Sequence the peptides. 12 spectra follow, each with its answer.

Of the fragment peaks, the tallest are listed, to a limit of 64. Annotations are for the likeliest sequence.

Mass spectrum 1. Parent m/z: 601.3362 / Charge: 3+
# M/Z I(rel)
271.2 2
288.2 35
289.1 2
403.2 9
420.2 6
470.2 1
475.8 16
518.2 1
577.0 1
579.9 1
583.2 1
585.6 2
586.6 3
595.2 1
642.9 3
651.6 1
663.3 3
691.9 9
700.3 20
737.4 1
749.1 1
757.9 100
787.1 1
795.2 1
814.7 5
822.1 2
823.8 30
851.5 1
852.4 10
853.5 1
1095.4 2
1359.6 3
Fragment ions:
ion	m/z
y2 +LR	288.2
y3 +D	403.2
y5²⁺ +K[TMTpro]N[Deamidated]	475.8
y8²⁺ +FID	663.3
b1 +[TMTpro]-D	420.2
b4 +GFI	737.4
b5 +D	852.4
b6²⁺ +K[TMTpro]	642.9
b7²⁺ +N[Deamidated]	700.3
b8²⁺ +D	757.9
b9²⁺ +L	814.7
y2-NH3	271.2
b5+i	853.5
ID: [TMTpro]-DGFIDK[TMTpro]N[Deamidated]DLR
Estimated probability: 0.99
Observed mass: 1800.987 Da

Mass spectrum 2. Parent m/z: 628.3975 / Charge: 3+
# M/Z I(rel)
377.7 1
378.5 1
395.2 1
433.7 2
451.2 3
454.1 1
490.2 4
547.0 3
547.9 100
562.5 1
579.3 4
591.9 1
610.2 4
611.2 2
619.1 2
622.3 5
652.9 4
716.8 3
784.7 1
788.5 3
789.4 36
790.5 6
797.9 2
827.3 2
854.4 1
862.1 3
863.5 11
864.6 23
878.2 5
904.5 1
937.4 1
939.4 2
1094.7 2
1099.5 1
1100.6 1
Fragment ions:
ion	m/z
y1 +K[TMTpro]	451.2
y2 +Q	579.3
y4 +PI	789.4
y5 +D	904.5
b2²⁺ +[TMTpro]-K[TMTpro]E	433.7
b3²⁺ +L	490.2
b4 +D	1094.7
b4²⁺	547.9
b6²⁺ +PI	652.9
b7²⁺ +Q	716.8
prec-H2O³⁺	622.3
y4+i	790.5
ID: [TMTpro]-K[TMTpro]ELDPIQK[TMTpro]
Estimated probability: 0.99
Observed mass: 1882.171 Da

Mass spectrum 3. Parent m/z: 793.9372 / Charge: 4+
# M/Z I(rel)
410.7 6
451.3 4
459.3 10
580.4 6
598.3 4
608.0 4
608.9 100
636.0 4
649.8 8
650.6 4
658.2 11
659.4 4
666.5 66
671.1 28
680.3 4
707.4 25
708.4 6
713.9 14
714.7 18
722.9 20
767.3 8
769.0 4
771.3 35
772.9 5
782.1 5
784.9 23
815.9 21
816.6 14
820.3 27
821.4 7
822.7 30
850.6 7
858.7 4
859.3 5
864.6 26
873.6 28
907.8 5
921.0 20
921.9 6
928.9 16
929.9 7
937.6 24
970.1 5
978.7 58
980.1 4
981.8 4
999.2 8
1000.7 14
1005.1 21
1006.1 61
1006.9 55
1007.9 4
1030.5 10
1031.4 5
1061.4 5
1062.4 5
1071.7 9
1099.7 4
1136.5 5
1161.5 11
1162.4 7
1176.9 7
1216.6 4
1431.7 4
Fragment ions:
ion	m/z
y1 +K[TMTpro]	451.3
y2 +F	598.3
y5 +GK[TMTpro]E	1216.6
y5²⁺	608.9
y6²⁺ +N[Deamidated]	666.5
y7²⁺ +L	722.9
y9²⁺ +DW	873.6
y10²⁺ +Q	937.6
y11²⁺ +H	1006.1
y11³⁺	671.1
y12²⁺ +M	1071.7
y12³⁺	714.7
y14³⁺ +PI	784.9
y15³⁺ +L	822.7
b4	707.4
b5 +L	820.3
b6²⁺ +P	459.3
b7 +I	1030.5
b8 +M	1161.5
b9²⁺ +H	649.8
b10²⁺ +Q	713.9
b11²⁺ +D	771.3
b13²⁺ +WL	921.0
b14²⁺ +N[Deamidated]	978.7
y8²⁺ or b16³⁺	815.9
b12²⁺ or y9-H2O²⁺	864.6
y10-NH3²⁺ or y10-H2O²⁺	928.9
b4+i	708.4
b5+i	821.4
b7+i	1031.4
b8+i	1162.4
ID: [TMTpro]-SVSELPIMHQDWLN[Deamidated]GK[TMTpro]EFK[TMTpro] at M+1
Estimated probability: 0.90
Observed mass: 3171.720 Da (M+1 peak)

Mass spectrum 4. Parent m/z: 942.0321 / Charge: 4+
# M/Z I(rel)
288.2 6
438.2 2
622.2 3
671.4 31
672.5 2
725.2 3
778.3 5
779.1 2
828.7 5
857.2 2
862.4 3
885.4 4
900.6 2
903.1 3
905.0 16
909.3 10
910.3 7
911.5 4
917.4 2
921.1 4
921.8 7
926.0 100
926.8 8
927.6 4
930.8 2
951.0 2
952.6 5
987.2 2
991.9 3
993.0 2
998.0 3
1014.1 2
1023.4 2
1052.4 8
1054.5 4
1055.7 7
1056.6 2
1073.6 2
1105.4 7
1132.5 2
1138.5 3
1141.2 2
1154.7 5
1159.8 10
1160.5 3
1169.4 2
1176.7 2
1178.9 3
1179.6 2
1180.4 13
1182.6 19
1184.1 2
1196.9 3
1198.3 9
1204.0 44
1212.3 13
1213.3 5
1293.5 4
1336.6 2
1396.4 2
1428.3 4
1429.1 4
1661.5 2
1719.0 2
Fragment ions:
ion	m/z
y2 +LR	288.2
y6	725.2
y8 +PS	909.3
y9²⁺ +K[TMTpro]	671.4
y15²⁺	998.0
y16²⁺ +L	1054.5
y19³⁺ +K[TMTpro]AT	905.0
b6	1052.4
b10²⁺	885.4
b13²⁺ +VLQ	1055.7
b15²⁺ +VV	1154.7
b16²⁺ +D	1212.3
b17²⁺ +K[TMTpro]	1428.3
b23³⁺	1159.8
b11-H2O²⁺	926.0
b16-NH3²⁺	1204.0
y8+i	910.3
ID: [TMTpro]-IENM[Oxidation]EDK[TMTpro]ATLVLQVVDK[TMTpro]PSPPQDLR at M+1
Estimated probability: 0.99
Observed mass: 3764.099 Da (M+1 peak)

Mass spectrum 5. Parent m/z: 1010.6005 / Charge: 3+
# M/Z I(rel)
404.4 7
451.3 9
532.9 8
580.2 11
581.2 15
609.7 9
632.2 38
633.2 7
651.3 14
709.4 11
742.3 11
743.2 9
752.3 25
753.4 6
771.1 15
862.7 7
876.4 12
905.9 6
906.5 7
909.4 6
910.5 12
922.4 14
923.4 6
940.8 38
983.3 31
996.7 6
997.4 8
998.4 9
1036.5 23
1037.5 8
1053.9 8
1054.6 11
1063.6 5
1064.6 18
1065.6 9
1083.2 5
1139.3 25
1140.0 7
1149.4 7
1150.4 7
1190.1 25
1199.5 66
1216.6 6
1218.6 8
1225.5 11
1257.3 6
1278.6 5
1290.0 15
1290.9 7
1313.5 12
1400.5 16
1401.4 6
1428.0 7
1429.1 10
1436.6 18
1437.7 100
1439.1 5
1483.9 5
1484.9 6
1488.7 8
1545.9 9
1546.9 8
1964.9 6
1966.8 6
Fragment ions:
ion	m/z
y1 +K[TMTpro]	451.3
y2 +E	580.2
y3 +A	651.3
y4 +T	752.3
y6 +GL	922.4
y7 +N	1036.5
y9 +EI	1278.6
y11 +PL	1488.7
y12 +G	1545.9
y15²⁺ +PPA	905.9
y17 +PG	1964.9
y17²⁺	983.3
y18²⁺ +K[TMTpro]	1199.5
y20²⁺ +LD	1313.5
b1 +[TMTpro]-V	404.4
b3 +LD	632.2
b4 +K[TMTpro]	1064.6
b4²⁺	532.9
b5²⁺ +P	581.2
b6 +G	1218.6
b6²⁺	609.7
b9 +PPA	1483.9
b9²⁺	742.3
b10²⁺ +G	771.1
b13²⁺ +PLE	940.8
b14²⁺ +I	997.4
b15²⁺ +N	1054.6
b17²⁺ +GL	1139.3
b19²⁺ +TA	1225.5
b20²⁺ +E	1290.0
y18-H2O²⁺ or b18²⁺	1190.1
b3+i	633.2
y4+i	753.4
y6+i	923.4
y7+i	1037.5
b4+i	1065.6
b9+i	1484.9
y12+i	1546.9
ID: [TMTpro]-VLDK[TMTpro]PGPPAGPLEINGLTAEK[TMTpro] at M+1
Estimated probability: 0.95
Observed mass: 3028.780 Da (M+1 peak)

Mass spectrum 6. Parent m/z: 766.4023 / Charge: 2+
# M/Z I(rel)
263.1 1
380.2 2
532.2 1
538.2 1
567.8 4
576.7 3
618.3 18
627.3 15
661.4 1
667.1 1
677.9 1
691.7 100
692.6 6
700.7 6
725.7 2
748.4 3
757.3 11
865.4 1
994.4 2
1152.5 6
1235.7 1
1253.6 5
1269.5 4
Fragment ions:
ion	m/z
y3 +TFL	380.2
y5 +SA	538.2
b3 +[TMTpro]-EVQ	661.4
b5 +GF	865.4
b6 +E	994.4
b8 +SA	1152.5
b9 +T	1253.6
prec-H2O²⁺	757.3
ID: [TMTpro]-EVQGFESATFL
Estimated probability: 0.90
Observed mass: 1530.790 Da

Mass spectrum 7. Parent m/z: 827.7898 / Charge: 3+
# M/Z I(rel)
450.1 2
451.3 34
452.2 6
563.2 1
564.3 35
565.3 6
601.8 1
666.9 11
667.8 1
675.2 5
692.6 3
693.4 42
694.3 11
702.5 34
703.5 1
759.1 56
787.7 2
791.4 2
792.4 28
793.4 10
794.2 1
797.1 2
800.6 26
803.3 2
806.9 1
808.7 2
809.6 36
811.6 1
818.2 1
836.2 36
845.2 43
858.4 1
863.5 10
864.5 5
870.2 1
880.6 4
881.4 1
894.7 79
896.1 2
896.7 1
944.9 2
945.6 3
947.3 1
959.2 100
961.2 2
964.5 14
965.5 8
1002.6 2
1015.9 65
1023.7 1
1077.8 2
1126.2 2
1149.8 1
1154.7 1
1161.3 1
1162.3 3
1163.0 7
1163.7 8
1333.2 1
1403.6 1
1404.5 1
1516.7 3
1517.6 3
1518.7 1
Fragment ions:
ion	m/z
y1 +K[TMTpro]	451.3
y2 +L	564.3
y3 +E	693.4
y4 +V	792.4
y5 +A	863.5
y6 +T	964.5
y7 +I	1077.8
b8²⁺	666.9
b9 +A	1403.6
b9²⁺	702.5
b10 +I	1516.7
b10²⁺	759.1
b11²⁺ +T	809.6
b12²⁺ +A	845.2
b13²⁺ +V	894.7
b14²⁺ +E	959.2
b15²⁺ +L	1015.9
b11-H2O²⁺	800.6
y1+i	452.2
y2+i	565.3
y3+i	694.3
y4+i	793.4
y5+i	864.5
y6+i	965.5
b9+i	1404.5
b10+i	1517.6
ID: [TMTpro]-RTEEGYYEAITAVELK[TMTpro] at M+1
Estimated probability: 0.99
Observed mass: 2480.348 Da (M+1 peak)

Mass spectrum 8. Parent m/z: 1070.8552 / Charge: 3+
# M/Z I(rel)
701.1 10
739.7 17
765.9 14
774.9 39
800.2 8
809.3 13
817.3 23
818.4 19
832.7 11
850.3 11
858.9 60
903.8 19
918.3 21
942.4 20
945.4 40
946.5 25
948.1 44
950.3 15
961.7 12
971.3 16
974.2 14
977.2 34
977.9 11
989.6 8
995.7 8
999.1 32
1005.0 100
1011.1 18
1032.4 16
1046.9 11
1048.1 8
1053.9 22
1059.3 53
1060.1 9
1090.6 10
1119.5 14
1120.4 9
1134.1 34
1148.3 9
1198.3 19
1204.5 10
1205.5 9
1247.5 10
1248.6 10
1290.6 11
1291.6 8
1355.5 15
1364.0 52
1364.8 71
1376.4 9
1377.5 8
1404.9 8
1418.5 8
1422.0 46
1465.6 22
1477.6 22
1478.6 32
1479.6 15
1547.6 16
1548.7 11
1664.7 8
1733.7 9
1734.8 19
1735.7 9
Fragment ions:
ion	m/z
y7	1119.5
y8 +Q	1247.5
y9 +E	1376.4
y10 +T	1477.6
y12²⁺ +SV	832.7
y15²⁺ +SQE	1005.0
b5	817.3
b6 +Q	945.4
b7 +S	1032.4
b10 +GNS	1290.6
b11 +Q	1418.5
b12 +E	1547.6
b12²⁺	774.9
b14 +SV	1733.7
b15²⁺ +T	918.3
b17²⁺ +EQ	1046.9
b20²⁺ +DSK[TMTpro]	1364.0
b6+i	946.5
y7+i	1120.4
y8+i	1248.6
b10+i	1291.6
y9+i	1377.5
b12+i	1548.7
ID: [TMTpro]-VDNALQSGNSQESVTEQDSK[TMTpro]DSTY
Estimated probability: 0.99
Observed mass: 3209.544 Da

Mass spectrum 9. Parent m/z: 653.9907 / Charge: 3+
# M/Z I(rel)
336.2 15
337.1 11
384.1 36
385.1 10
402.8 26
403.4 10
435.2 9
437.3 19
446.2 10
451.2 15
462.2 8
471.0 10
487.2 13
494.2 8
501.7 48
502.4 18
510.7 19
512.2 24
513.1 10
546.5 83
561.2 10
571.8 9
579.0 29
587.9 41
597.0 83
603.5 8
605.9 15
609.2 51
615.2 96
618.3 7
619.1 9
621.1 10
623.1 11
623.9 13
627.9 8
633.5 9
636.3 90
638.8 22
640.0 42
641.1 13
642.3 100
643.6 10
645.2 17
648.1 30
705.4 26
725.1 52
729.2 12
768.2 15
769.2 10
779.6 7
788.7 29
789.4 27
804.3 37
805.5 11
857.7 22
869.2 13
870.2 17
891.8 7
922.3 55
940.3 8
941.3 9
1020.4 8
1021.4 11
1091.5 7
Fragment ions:
ion	m/z
y3 +HEV	384.1
y4 +Q	512.2
y6 +QQ	768.2
y7²⁺ +T	435.2
y8 +A	940.3
y8²⁺	471.0
y10²⁺ +SE	579.0
b4	705.4
b5 +V	804.3
b7 +SE	1020.4
b7²⁺	510.7
b8 +A	1091.5
b8²⁺	546.5
b9²⁺ +T	597.0
b11²⁺ +QQ	725.1
b12²⁺ +Q	789.4
b13²⁺ +H	857.7
b14²⁺ +E	922.3
y4-H2O	494.2
b7-H2O²⁺	501.7
b9-H2O²⁺	587.9
prec-H2O³⁺	648.1
y3+i	385.1
y4+i	513.1
b5+i	805.5
ID: [TMTpro]-DGEVVSEATQQQHEV
Estimated probability: 0.99
Observed mass: 1958.950 Da

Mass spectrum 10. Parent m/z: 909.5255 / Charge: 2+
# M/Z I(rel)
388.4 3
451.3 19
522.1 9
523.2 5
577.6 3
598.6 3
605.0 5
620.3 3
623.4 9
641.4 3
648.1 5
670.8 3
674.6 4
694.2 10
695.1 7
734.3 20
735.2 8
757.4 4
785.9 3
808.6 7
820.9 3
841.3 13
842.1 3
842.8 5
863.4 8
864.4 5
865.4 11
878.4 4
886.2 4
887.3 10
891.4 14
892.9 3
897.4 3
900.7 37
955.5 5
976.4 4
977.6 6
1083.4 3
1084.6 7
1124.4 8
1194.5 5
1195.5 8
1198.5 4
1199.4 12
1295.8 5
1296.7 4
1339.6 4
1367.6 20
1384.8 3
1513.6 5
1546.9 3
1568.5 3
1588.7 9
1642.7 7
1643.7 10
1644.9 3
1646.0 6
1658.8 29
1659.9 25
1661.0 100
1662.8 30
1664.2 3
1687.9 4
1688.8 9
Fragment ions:
ion	m/z
y1 +K[TMTpro]	451.3
y2 +A	522.1
y3 +T	623.4
y4 +A	694.2
y5 +F	841.3
y8 +DEI	1198.5
b4	734.3
b5 +E	863.4
b6 +I	976.4
b8 +FA	1194.5
prec-NH3²⁺	900.7
b4+i	735.2
y5+i	842.1
b5+i	864.4
ID: [TMTpro]-ASRDEIFATAK[TMTpro] at M+1
Estimated probability: 0.99
Observed mass: 1817.036 Da (M+1 peak)

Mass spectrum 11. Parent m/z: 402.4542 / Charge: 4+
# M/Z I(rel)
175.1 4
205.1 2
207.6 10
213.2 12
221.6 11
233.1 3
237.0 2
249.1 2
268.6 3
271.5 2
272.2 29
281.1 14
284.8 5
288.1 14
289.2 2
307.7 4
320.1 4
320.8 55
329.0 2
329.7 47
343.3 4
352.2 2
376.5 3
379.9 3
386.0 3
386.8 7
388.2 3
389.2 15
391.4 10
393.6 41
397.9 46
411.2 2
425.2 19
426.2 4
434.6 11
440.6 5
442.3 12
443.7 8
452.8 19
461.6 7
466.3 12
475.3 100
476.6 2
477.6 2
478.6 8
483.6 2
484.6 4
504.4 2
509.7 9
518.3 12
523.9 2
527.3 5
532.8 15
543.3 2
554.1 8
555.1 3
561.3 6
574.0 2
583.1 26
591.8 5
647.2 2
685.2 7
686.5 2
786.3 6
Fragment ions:
ion	m/z
y1 +R	175.1
y2 +I	288.1
y3 +H	425.2
y3²⁺	213.2
y4 +E	554.1
y5 +M	685.2
y5²⁺	343.3
y6 +T	786.3
y6²⁺	393.6
y7²⁺ +Y	475.3
y8²⁺ +N[Deamidated]	532.8
y9³⁺ +T	389.2
b1 +[TMTpro]-H	442.3
b1²⁺	221.6
b2 +T	543.3
b2²⁺	272.2
b3²⁺ +N[Deamidated]	329.7
b6²⁺ +YTM	527.3
b7²⁺ +E	591.8
y7-H2O²⁺	466.3
b5-H2O²⁺	452.8
b6-H2O²⁺	518.3
prec-H2O⁴⁺	397.9
y3+i	426.2
y4+i	555.1
ID: [TMTpro]-HTN[Deamidated]YTMEHIR
Estimated probability: 0.99
Observed mass: 1605.788 Da

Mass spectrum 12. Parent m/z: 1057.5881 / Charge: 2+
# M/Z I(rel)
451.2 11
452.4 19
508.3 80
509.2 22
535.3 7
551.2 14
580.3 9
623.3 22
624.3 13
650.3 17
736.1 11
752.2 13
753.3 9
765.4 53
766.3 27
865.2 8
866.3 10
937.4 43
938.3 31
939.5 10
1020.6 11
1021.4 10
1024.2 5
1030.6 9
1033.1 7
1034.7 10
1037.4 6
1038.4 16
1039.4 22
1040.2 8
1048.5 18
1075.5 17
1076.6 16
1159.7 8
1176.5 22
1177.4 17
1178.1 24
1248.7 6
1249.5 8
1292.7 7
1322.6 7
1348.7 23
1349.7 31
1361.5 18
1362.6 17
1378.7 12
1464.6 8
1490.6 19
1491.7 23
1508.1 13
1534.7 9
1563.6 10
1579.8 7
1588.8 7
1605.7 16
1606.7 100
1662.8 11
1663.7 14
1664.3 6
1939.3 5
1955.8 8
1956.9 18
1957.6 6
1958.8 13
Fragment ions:
ion	m/z
y1 +K[TMTpro]	451.2
y2 +G	508.3
y3 +N[Deamidated]	623.3
y4 +E	752.2
y5 +I	865.2
y7 +PL	1075.5
y8 +T	1176.5
y10 +GD	1348.7
b2 +[TMTpro]-FV	551.2
b3 +V	650.3
b4 +D	765.4
b6 +GD	937.4
b7 +T	1038.4
b9 +PL	1248.7
b10 +I	1361.5
b11 +E	1490.6
b12 +N[Deamidated]	1605.7
b13 +G	1662.8
b12-NH3	1588.8
y2+i	509.2
b4+i	766.3
b6+i	938.3
y8+i	1177.4
b10+i	1362.6
b13+i	1663.7
ID: [TMTpro]-FVVDGDTPLIEN[Deamidated]GK[TMTpro] at M+1
Estimated probability: 0.90
Observed mass: 2113.162 Da (M+1 peak)

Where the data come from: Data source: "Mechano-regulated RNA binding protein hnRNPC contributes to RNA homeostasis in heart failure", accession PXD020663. The sample material stems from Homo sapiens. The study asks how extracellular matrix remodelling in heart failure changes the RNA-binding protein hnRNPC, its localisation to the sarcomeric Z-disk, and alternative splicing. The proteomics part uses hnRNPC immunoprecipitation and TMT-labelled quantitative proteomics. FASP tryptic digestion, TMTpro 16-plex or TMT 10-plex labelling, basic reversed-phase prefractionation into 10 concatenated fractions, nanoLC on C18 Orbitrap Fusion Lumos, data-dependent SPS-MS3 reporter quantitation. Digest: trypsin. Acquisition details: instrument Orbitrap Fusion Lumos, fragmentation CID. Fragment m/z values are accurate only to about 0.5.